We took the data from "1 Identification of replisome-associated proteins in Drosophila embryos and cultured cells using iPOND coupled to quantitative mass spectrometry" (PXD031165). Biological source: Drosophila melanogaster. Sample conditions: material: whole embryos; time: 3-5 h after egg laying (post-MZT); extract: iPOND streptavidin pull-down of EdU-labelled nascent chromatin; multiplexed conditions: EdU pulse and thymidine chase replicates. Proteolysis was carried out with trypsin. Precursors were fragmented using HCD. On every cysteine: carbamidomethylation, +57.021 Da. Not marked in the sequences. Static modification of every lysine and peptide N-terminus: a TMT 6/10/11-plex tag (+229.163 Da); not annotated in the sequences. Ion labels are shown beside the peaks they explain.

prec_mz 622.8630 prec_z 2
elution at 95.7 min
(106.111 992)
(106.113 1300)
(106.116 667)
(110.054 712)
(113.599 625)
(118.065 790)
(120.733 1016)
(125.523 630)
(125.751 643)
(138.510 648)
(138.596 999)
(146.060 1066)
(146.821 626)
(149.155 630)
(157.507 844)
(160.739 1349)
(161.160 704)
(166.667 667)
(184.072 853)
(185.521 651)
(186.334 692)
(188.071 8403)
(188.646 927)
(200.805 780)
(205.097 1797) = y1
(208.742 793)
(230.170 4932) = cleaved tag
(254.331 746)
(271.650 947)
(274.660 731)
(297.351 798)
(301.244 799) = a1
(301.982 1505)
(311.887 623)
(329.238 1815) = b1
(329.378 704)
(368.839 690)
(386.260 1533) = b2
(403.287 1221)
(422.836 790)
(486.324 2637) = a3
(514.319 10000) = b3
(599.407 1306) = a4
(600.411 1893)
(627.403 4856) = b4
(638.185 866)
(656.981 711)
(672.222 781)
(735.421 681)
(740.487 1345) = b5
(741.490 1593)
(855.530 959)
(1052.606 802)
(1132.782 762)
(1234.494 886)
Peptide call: VGQLLNSVW
Reliability: very high
Chemical formula: C55[13C]4H94N13[15N]O15
Share of listed intensity explained: 40%
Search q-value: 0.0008
Measured neutral mass: 1243.711 Da
Order taken from the database: N6-V8